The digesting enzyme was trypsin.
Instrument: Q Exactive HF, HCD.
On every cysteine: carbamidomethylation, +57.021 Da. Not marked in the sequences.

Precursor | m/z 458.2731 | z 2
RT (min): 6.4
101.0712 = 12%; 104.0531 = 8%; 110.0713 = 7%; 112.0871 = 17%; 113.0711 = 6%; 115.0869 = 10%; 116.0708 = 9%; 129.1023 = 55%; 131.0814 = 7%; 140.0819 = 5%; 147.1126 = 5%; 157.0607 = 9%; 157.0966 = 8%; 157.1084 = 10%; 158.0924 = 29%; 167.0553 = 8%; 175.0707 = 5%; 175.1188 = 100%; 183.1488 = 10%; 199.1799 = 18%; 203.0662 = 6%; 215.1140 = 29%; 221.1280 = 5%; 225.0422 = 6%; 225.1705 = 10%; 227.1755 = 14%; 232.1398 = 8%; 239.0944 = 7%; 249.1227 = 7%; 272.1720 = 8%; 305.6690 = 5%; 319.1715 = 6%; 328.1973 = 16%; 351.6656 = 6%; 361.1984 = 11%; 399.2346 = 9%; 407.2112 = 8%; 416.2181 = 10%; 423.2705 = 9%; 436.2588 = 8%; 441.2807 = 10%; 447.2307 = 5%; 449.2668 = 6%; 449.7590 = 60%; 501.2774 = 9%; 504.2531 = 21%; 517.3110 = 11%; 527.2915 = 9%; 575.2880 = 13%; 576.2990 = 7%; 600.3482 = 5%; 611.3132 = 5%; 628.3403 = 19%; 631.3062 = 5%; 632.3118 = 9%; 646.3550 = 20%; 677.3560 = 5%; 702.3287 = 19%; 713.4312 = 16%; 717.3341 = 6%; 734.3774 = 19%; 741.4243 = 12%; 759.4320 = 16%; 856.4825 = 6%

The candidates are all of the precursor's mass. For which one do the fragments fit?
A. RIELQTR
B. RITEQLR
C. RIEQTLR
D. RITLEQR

RIEQTLR (C). Matched fragment ions of the b and y series: 6 for A, 5 for B, 8 for C and 4 for D.

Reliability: high
Marked peaks: 101.0712: imm(Q); 112.0871: imm(R-NH3); 157.1084: y1-H2O; 158.0924: y1-NH3; 175.1188: y1; 305.6690: b5-H2O^2+; 399.2346: b3; 449.2668: p-H2O^2+; 449.7590: p-NH3^2+; 517.3110: y4; 527.2915: b4; 600.3482: a5; 611.3132: b5-NH3; 628.3403: b5; 646.3550: y5; 713.4312: a6; 741.4243: b6; 759.4320: y6